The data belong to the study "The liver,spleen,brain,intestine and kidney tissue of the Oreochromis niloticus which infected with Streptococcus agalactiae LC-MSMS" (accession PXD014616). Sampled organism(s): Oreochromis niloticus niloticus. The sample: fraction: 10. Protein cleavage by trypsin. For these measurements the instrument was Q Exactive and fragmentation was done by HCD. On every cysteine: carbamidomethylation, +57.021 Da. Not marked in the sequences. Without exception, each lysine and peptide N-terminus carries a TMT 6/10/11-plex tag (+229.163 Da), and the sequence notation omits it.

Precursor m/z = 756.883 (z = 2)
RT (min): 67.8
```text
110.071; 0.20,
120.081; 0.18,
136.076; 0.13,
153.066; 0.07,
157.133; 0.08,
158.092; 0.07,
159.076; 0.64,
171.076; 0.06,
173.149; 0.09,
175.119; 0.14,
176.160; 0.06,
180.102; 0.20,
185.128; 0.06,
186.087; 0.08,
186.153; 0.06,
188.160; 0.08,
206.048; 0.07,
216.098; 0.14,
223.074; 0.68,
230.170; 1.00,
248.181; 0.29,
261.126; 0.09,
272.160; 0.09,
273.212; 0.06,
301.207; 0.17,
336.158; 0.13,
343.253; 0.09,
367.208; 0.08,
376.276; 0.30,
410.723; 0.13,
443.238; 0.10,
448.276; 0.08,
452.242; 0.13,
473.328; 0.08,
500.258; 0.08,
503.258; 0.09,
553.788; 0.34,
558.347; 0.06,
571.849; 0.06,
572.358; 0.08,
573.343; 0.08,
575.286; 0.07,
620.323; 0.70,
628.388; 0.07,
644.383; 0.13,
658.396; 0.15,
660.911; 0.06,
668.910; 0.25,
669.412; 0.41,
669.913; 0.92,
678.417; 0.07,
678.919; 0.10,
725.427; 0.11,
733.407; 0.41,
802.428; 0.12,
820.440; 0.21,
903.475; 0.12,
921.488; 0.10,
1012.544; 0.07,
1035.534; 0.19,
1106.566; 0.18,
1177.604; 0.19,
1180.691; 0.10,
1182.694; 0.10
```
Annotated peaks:
- 230.170: whole tag
- 620.323: b4
- 223.074: y2
- 159.076: y2-64
- 733.407: b5
- 820.440: b6
- 1035.534: b8
- 1177.604: b10
- 120.081: imm F
- 1106.566: b9
- 301.207: b1
- 336.158: y3
- 802.428: b6-18
- 903.475: b7-18
- 921.488: b7
- 272.160: y3-64
- 448.276: b2
- 273.212: a1
ID: AFGDLSTNAAIM(ox)G (0.99)
Modified residues: oxidation on M12
Intensity explained: 46%
Backbone bonds with an ion: 10 of 12
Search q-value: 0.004
From protein: Hemoglobin subunit epsilon 1 (HBE1, A0A669B8U4)
Location: 105-117
Protein's organism: Oreochromis niloticus
Neutral mass: 1511.751 Da
Specificity: one end was not made by the enzyme